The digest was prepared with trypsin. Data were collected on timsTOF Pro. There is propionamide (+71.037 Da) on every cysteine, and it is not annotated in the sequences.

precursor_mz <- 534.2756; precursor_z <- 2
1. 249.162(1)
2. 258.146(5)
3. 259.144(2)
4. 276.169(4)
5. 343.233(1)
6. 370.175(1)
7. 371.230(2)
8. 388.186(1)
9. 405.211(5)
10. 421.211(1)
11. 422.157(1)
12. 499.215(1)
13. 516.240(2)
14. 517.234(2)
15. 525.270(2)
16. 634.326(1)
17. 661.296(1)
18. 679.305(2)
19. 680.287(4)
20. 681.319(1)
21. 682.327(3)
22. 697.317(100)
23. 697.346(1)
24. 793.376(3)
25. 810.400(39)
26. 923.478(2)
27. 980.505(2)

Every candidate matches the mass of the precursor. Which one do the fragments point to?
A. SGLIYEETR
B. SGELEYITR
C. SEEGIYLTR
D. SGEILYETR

Candidate A. The number of matched b and y ions is 8 for A, 5 for B, 4 for C and 4 for D.

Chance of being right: 99%
Interpreted peaks:
mz,ion
258.15,b3
259.14,y2-NH3
276.17,y2
343.23,a4
371.23,b4
388.19,y3-NH3
405.21,y3
422.16,internal YEE
516.24,y4-H2O
517.23,y4-NH3
525.27,parent-H2O(2+)
679.31,y5-H2O
680.29,y5-NH3
697.32,y5
793.38,y6-NH3
810.40,y6
923.48,y7
980.51,y8